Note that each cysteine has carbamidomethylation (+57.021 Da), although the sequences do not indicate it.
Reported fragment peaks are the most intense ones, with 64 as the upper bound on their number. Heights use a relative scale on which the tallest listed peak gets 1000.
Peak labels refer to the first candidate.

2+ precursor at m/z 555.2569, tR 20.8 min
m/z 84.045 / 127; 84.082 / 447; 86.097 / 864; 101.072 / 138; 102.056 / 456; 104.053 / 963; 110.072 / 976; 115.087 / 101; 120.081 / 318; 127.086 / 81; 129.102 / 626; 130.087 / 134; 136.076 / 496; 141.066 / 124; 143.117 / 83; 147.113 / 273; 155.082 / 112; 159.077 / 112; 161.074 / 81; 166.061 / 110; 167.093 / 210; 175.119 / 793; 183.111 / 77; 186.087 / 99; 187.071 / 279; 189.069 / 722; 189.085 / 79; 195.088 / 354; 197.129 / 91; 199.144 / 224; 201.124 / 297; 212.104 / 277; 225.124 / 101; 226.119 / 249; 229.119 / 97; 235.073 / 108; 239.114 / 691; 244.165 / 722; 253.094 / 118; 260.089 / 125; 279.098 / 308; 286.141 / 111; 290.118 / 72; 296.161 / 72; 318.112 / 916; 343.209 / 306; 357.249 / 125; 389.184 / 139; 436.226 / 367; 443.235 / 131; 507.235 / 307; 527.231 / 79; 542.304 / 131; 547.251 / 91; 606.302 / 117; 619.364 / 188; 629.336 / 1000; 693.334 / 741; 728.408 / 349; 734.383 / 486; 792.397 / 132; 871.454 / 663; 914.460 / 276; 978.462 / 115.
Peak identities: Imm-E-H2O = 84.045; Imm-E = 102.056; Imm-M = 104.053; a2 = 161.074; y1 = 175.119; b2 = 189.069; int(GEV) = 286.141; a3 = 290.118; b3 = 318.112; y4-CH4SO = 443.235; y4 = 507.235; y5-CH4SO = 542.304; y5 = 606.302; y6-CH4SO = 629.336; y6 = 693.334; y7-CH4SO = 728.408; y7 = 792.397; y9 = 978.462
Leading candidate: MGEVSVNAM[Oxidation]R
ID confidence: high, 99%
Modifications: oxidation on M9
Theoretical neutral mass: 1108.5005 Da
Precursor mass error: -1.1 ppm
Bonds covered: 7 of 9
Neutral mass: 1108.499 Da
Order not shown by the fragments: N7-M9

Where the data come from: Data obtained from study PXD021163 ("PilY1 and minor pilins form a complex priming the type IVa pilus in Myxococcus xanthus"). The sample was sourced from Myxococcus xanthus DK 1622. Conditions of this sample: strain: DK1622 derivative. Protease for the digest: trypsin. The peptides were measured on Q Exactive.